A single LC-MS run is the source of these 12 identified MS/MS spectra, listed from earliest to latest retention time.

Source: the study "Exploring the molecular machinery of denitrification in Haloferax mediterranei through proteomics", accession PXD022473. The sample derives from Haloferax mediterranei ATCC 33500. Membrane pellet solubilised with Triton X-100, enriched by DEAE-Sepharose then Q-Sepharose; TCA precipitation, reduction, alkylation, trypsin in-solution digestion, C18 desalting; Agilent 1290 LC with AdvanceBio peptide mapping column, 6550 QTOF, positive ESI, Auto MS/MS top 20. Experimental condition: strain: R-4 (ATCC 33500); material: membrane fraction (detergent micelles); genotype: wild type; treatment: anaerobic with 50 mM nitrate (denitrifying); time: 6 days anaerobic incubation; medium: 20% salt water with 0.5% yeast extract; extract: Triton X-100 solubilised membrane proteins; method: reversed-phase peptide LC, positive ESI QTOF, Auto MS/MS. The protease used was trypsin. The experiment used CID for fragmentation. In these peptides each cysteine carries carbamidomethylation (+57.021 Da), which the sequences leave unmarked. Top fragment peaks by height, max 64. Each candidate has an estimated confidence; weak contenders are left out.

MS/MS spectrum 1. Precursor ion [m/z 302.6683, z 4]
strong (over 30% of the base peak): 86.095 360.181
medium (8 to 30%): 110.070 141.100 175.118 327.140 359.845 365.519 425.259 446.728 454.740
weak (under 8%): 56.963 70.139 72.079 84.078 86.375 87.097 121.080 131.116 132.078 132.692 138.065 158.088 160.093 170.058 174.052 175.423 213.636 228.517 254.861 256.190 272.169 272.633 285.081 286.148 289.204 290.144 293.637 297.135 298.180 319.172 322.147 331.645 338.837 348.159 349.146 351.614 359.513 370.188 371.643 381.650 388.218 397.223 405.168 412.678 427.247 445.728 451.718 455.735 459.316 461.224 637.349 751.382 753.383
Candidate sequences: {"LWDRPDHIR": "90%"}
Formula: C54H82N18O14
Calculated monoisotopic mass: 1206.6258 Da
Protein match: Type I phosphodiesterase/nucleotide pyrophosphatase (HFX_1586, I3R4Y2)
Protein positions: 208-216
Marked peaks:
175.118	y1
425.259	y3
319.172	y5 2+
397.223	y6 2+
454.740	y7 2+
365.519	y8 3+
286.148	b4 2+
388.218	y6-H2O 2+
445.728	y7-H2O 2+
451.718	b7-H2O 2+
86.095	imm(L/I)
110.070	imm(H)
87.097	imm(L/I) iso1

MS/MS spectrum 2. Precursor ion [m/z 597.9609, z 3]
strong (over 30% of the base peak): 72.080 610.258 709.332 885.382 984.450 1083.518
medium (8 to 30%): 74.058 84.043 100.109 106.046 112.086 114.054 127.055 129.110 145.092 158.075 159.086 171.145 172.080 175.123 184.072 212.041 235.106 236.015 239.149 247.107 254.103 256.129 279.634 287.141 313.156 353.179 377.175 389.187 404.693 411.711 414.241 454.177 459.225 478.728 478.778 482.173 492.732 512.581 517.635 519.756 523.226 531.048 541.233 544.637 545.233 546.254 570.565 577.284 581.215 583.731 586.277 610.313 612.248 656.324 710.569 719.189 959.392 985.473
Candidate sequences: {"DAVRPACDVVVSSM(+15.99)NR": "90%"}
Formula: C71H122N24O26S2
Calculated monoisotopic mass: 1790.8404 Da
Protein match: phosphoserine phosphatase (serB, I3R8R1)
Protein positions: 185-200
Marked peaks:
523.226	y4
610.258	y5
709.332	y6
885.382	b8
984.450	b9
492.732	b9 2+
1083.518	b10
459.225	y4-CH4SO
72.080	imm(V)
112.086	imm(R-NH3)

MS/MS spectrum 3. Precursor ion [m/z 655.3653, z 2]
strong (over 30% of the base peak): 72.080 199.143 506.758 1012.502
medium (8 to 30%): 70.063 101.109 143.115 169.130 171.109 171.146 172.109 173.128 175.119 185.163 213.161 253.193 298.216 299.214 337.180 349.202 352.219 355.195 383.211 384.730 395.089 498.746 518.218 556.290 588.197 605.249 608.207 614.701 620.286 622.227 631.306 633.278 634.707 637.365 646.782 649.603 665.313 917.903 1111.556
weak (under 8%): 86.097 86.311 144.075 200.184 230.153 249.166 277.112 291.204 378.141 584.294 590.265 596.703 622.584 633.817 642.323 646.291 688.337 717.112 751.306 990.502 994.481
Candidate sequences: {"VVVPVANPETER": "90%"}
Formula: C57H96N16O19
Calculated monoisotopic mass: 1308.7038 Da
Protein match: Amino acid permease (cat1, I3R0Q2)
Protein positions: 484-495
Marked peaks:
175.119	y1
631.306	y5
1012.502	y9
506.758	y9 2+
1111.556	y10
556.290	y10 2+
199.143	b2
298.216	b3
994.481	y9-H2O
171.146	a2
70.063	imm(P)
72.080	imm(V)

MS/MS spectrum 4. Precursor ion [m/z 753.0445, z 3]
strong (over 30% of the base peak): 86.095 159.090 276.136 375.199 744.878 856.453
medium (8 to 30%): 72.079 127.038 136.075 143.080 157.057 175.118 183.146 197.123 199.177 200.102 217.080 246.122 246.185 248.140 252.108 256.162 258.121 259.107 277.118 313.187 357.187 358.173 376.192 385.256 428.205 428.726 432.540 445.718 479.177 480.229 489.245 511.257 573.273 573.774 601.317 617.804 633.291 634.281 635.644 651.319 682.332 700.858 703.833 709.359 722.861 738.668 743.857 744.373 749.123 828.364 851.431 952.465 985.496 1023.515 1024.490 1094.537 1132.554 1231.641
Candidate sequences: {"GGHVPGASNISWAATVNADGTFK": "90%"}
Formula: C99H149N29O32
Calculated monoisotopic mass: 2256.0923 Da
Marked peaks:
851.431	y8
952.465	y9
1023.515	y10
1094.537	y11
252.108	b3
489.245	b11 2+
617.804	b13 2+
703.833	b15 2+
480.229	b11-H2O 2+
573.273	b12-H2O 2+
573.774	b12-NH3 2+
744.373	b16-H2O 2+
744.878	b16-NH3 2+
72.079	imm(V)
86.095	imm(L/I)
159.090	imm(W)

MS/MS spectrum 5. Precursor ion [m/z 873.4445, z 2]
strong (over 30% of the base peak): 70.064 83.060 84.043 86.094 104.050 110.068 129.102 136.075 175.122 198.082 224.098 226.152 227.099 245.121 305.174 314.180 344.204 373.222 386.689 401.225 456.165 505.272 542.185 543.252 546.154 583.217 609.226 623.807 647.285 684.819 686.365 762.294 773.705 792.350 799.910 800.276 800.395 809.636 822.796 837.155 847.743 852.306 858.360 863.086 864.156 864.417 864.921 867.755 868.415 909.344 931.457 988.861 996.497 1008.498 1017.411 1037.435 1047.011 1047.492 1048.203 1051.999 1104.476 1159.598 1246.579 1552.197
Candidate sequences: {"FPGVVANDDVDLTVER": "90%"}
Formula: C76H120N20O27
Calculated monoisotopic mass: 1744.8632 Da
Protein match: ABC transporter ATP-binding protein (rbsA, I3R4M4)
Protein positions: 14-29
Marked peaks:
175.122	y1
1246.579	y11
623.807	y11 2+
799.910	y15 2+
401.225	b4
800.395	b8
996.497	b10-H2O
864.417	parent-H2O 2+
864.921	parent-NH3 2+
70.064	imm(P)
86.094	imm(L/I)

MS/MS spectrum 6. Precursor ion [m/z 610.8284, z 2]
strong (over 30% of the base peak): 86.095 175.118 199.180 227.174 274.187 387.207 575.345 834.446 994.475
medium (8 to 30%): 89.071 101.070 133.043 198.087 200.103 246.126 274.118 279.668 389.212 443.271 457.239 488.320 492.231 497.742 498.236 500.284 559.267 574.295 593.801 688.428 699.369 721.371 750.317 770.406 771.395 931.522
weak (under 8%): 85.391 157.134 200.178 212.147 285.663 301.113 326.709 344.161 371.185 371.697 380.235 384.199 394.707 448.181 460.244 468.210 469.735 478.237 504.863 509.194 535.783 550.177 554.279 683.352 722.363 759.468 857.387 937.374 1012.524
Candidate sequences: {"LLCLFNADVR": "99%"}
Formula: C54H89N15O15S
Calculated monoisotopic mass: 1219.6383 Da
Protein match: Deoxyribonuclease (HFX_0728, I3R2J1)
Protein positions: 7-16
Marked peaks:
175.118	y1
274.187	y2
389.212	y3
460.244	y4
574.295	y5
721.371	y6
834.446	y7
994.475	y8
497.742	y8 2+
554.279	y9 2+
227.174	b2
387.207	b3
500.284	b4
199.180	a2
301.113	NAD internal
448.181	FNAD internal
86.095	imm(L/I)
133.043	imm(C(cam))
Looks chimeric with: QSQILEAQGDAISTVLR/3 at m/z 610.33, with b4 457.239, y4 488.320, b6 699.369, y7 759.468, b7 770.406, y9 931.522

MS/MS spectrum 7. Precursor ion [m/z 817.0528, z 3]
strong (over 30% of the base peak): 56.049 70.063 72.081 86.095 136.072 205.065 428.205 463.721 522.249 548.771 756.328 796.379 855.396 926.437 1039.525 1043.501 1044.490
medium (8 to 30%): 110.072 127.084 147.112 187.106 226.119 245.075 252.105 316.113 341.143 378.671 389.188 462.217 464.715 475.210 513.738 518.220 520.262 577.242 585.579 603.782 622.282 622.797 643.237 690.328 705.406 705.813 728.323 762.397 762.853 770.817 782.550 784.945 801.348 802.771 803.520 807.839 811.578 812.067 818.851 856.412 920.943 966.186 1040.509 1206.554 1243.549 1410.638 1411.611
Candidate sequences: {"HNEDFIVAIGM(+15.99)YPQQLDGEEK": "99%"}
Formula: C107H161N27O37S
Calculated monoisotopic mass: 2448.1267 Da
Protein match: Lipoprotein (HFX_1766, I3R5G1)
Protein positions: 181-201
Marked peaks:
147.112	y1
462.217	y4
577.242	y5
690.328	y6
1043.501	y9
522.249	y9 2+
1206.554	y10
603.782	y10 2+
1410.638	y12
705.813	y12 2+
252.105	b2
643.237	b5
756.328	b6
378.671	b6 2+
855.396	b7
428.205	b7 2+
926.437	b8
463.721	b8 2+
1039.525	b9
520.262	b9 2+
548.771	b10 2+
622.282	b11 2+
801.348	y7-NH3
464.715	y8-H2O 2+
513.738	y9-NH3 2+
205.065	GM(+15.99) internal
226.119	PQ internal
245.075	ED internal
316.113	GEE internal
70.063	imm(P)
72.081	imm(V)
86.095	imm(L/I)
110.072	imm(H)

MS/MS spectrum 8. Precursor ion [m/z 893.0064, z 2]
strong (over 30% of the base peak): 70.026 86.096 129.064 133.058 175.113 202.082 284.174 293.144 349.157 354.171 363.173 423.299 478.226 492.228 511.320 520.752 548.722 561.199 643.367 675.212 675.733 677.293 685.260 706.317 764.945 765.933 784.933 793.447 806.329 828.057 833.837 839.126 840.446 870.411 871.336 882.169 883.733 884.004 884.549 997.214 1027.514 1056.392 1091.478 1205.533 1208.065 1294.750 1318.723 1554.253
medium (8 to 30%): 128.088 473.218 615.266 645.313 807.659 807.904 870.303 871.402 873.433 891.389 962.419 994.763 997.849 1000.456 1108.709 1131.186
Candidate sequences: {"AGAGPHGEEGVPLLIVLR": "90%"}
Formula: C80H133N23O23
Calculated monoisotopic mass: 1783.9945 Da
Protein match: Small ribosomal subunit protein eS4 (rps4E, I3R7P7)
Protein positions: 27-44
Marked peaks:
175.113	y1
1108.709	y10
1294.750	y12
764.945	y14 2+
793.447	y15 2+
129.064	b2
354.171	b5
677.293	b8
806.329	b9
962.419	b11
784.933	y15-NH3 2+
473.218	b6-H2O
349.157	GPHG internal
363.173	AGPH internal
86.096	imm(L/I)

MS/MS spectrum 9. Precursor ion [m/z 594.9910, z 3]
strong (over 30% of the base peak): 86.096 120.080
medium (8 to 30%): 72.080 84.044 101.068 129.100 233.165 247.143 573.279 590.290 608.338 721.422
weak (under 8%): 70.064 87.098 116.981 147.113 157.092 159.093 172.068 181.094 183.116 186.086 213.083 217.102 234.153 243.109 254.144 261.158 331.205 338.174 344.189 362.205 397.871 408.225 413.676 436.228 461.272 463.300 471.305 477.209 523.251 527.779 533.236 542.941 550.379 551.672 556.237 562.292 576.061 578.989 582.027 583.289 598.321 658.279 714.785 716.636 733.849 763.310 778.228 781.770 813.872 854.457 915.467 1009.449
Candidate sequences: {"IANQYPDLFIFVQSK": "99%"}
Formula: C85H127N19O23
Calculated monoisotopic mass: 1781.9352 Da
Protein match: ABC transporter substrate-binding protein (BM92_19575, M0IQ54)
Protein positions: 528-542
Marked peaks:
147.113	y1
362.205	y3
461.272	y4
608.338	y5
721.422	y6
590.290	b5
915.467	b8
344.189	y3-H2O
186.086	AN internal
233.165	LF-CO internal
243.109	NQ internal
247.143	FV internal
261.158	LF internal
408.225	FIF internal
477.209	ANQY internal
70.064	imm(P)
72.080	imm(V)
84.044	imm(Q-NH3)
86.096	imm(L/I)
120.080	imm(F)
87.098	imm(L/I) iso1

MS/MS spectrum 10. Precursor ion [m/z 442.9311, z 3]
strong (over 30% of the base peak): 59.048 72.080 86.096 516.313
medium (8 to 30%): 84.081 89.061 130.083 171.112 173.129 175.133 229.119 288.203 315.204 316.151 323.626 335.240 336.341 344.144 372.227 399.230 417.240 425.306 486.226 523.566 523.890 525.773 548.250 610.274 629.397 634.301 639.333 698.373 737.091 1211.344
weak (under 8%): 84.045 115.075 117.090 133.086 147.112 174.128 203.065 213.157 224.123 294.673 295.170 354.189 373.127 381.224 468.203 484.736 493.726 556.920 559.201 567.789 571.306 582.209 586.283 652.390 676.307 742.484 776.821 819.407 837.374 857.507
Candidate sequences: {"AAVLDDILVELR": "90%"}
Formula: C59H103N15O19
Calculated monoisotopic mass: 1325.7555 Da
Protein match: Membrane protein (HFX_1273, I3R426)
Protein positions: 151-162
Marked peaks:
288.203	y2
417.240	y3
516.313	y4
629.397	y5
315.204	y5 2+
742.484	y6
857.507	y7
698.373	b7
399.230	y3-H2O
344.144	LDD internal
72.080	imm(V)
84.045	imm(E-H2O)
86.096	imm(L/I)

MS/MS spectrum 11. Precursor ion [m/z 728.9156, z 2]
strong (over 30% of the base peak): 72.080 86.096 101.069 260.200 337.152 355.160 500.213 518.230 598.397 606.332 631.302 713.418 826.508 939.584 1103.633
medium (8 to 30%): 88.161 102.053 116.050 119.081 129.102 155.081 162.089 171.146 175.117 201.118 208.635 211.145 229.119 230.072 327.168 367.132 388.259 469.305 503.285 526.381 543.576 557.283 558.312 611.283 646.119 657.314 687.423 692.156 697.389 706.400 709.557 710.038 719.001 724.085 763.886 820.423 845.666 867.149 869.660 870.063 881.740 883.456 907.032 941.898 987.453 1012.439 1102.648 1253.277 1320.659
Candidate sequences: {"(-17.03)-QAATYILDPLQIK": "90%"}
Formula: C68H109N15O20
Calculated monoisotopic mass: 1455.7973 Da
Protein match: DUF4872 domain-containing protein (HFX_6060, I3RAC7)
Protein positions: 192-204
Marked peaks:
260.200	y2
388.259	y3
598.397	y5
713.418	y6
826.508	y7
939.584	y8
1102.648	y9
355.160	b4
518.230	b5
631.302	b6
129.102	y1-H2O
337.152	b4-H2O
500.213	b5-H2O
155.081	a2
327.168	a4
86.096	imm(L/I)

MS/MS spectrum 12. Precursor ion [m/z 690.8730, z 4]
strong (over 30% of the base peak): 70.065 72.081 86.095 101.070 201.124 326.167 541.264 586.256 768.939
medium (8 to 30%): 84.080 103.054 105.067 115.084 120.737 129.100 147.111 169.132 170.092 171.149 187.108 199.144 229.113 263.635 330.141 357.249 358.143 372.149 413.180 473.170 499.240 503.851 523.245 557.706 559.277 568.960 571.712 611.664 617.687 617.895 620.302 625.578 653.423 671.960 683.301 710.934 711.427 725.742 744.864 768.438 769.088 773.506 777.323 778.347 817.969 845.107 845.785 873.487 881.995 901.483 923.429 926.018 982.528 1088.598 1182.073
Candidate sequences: {"IDPMEPVESQVDDALDALRPVLPIK": "99%"}
Formula: C122H202N30O40S
Calculated monoisotopic mass: 2759.4415 Da
Protein match: RNA-associated protein (HFX_1422, I3R4H2)
Protein positions: 138-162
Marked peaks:
147.111	y1
357.249	y3
503.851	y9 2+
617.895	y11 2+
653.423	y12 2+
710.934	y13 2+
768.438	y14 2+
817.969	y15 2+
881.995	y16 2+
725.742	y20 3+
326.167	b3
586.256	b5
683.301	b6
873.487	y16-NH3 2+
201.124	a2
358.143	PME internal
473.170	DPME internal
70.065	imm(P)
72.081	imm(V)
84.080	imm(K-NH3)
86.095	imm(L/I)
101.070	imm(Q)